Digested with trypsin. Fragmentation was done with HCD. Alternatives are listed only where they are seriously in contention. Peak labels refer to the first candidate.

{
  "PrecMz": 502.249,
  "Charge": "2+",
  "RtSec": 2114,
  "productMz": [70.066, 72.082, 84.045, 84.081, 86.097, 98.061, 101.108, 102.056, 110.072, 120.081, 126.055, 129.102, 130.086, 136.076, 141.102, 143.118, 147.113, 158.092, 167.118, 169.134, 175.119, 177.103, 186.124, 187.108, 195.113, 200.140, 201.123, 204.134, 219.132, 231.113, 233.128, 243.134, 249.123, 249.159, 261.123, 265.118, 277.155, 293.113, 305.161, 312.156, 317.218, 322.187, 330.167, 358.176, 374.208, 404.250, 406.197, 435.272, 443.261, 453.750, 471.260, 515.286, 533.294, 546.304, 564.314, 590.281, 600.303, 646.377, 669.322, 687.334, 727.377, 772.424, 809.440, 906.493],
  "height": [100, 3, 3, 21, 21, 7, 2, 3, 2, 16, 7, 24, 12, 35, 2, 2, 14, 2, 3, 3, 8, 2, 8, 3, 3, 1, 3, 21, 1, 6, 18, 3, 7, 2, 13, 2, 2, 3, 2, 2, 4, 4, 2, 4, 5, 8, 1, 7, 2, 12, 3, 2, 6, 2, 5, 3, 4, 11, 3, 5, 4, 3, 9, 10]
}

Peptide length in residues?
The peptide has 7 residues.

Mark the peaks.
[(175.119, "y1"), (322.187, "y2"), (435.272, "y3"), (564.314, "y4"), (727.377, "y5"), (158.092, "y1-NH3"), (305.161, "y2-NH3"), (546.304, "y4-H2O"), (102.056, "a1"), (249.123, "a2"), (406.197, "YEL internal"), (84.045, "Imm-E-H2O"), (86.097, "Imm-L/I"), (120.081, "Imm-F"), (136.076, "Imm-Y")]

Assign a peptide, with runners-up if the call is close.
EFYELFR 99%

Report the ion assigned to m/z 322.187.
m/z 322.187: y2, the last 2 residues (FR), charge 1+.

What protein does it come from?
Expressed conserved protein (EmuJ_000573000, A0A068Y567), residues 2477 to 2483.

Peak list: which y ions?
y1, y2, y3, y4 and y5.

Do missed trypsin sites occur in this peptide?
None.